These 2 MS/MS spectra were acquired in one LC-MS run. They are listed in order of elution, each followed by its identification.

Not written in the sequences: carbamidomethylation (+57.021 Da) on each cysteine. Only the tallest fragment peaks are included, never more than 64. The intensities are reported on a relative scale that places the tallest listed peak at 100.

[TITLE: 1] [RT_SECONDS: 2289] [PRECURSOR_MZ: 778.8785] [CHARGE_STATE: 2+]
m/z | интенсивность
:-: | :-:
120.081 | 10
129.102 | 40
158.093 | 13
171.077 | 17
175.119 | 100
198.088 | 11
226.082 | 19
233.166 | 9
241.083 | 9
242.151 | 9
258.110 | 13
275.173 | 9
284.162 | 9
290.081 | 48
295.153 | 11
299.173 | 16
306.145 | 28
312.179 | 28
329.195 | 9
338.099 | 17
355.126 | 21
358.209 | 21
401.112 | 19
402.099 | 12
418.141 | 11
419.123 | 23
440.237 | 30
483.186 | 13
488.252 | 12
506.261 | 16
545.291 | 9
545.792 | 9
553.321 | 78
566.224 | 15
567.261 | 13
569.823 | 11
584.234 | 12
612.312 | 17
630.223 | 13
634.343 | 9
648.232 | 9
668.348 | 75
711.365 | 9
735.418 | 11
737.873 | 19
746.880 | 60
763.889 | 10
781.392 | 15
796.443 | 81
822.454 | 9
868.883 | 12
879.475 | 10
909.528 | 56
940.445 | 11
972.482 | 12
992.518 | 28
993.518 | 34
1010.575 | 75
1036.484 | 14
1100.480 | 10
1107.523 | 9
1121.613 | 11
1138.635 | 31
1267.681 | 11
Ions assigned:
y1+	175.12
y2+	312.18
y3+	440.24
y4+	553.32
y5+	668.35
y6+	796.44
y7+	909.53
y8+	1010.58
y9+	1138.64
y9++	569.82
y10+	1267.68
y10++	634.34
b2+	290.08
b3+	419.12
b5+	648.23
y1-NH3+	158.09
y2-NH3+	295.15
y9-NH3+	1121.61
b3-H2O+	401.11
b3-NH3+	402.10
b5-H2O+	630.22
int(LQ)	242.15
int(EQ)	258.11
First choice: (carb)-N(deam)MEQTIKDLQHR (0.99)

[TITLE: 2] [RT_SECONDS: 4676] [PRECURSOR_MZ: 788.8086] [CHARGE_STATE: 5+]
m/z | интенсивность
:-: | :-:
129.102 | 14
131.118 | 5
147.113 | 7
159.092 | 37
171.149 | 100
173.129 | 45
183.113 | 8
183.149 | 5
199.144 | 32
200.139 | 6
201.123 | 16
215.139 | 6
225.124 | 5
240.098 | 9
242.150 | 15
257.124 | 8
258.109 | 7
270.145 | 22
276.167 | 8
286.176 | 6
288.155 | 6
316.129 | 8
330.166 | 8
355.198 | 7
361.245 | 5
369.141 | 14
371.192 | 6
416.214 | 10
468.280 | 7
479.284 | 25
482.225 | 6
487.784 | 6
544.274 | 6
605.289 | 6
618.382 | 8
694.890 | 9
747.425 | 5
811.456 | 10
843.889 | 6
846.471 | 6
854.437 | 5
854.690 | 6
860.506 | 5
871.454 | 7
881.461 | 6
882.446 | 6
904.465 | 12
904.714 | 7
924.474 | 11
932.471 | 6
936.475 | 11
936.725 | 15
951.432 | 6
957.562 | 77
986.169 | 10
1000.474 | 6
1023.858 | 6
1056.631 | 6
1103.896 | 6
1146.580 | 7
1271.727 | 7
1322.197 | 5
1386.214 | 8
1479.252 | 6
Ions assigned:
y1+	147.11
y3+	361.25
y5+	618.38
y6+	747.43
y7+	860.51
y8+	957.56
y8++	479.28
y9+	1056.63
y11+	1271.73
y24+++	986.17
y25+++	1023.86
b2+	199.14
b3+	286.18
b8+	871.45
y1-H2O+	129.10
b4-H2O+	355.20
b5-H2O+	468.28
a2+	171.15
int(SL-CO)	173.13
int(SL-H2O)	183.11
int(SL)	201.12
int(TL)	215.14
int(QE-H2O)	240.10
int(LQ)	242.15
int(QQ)	257.12
int(QE)	258.11
int(SSL-H2O)	270.15
int(SSL)	288.16
int(WE)	316.13
int(QEI)	371.19
int(SSLQ)	416.21
immonium W	159.09
First choice: VVSSLQQEIWEEEDLNRKEIQDSQVPLEKETLK (0.90)

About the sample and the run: The sample comes from Homo sapiens. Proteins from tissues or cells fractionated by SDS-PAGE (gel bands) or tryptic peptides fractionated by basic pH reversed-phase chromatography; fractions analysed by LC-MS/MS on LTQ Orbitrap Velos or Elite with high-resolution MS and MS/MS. Recorded for this sample: clinical group: histologically normal; time: fetal; material: heart; extract: basic reversed-phase peptide fractionation; method: basic reversed-phase fractionation, LTQ Orbitrap Elite; fraction: 18. Protease used: trypsin. The fragments were produced by HCD.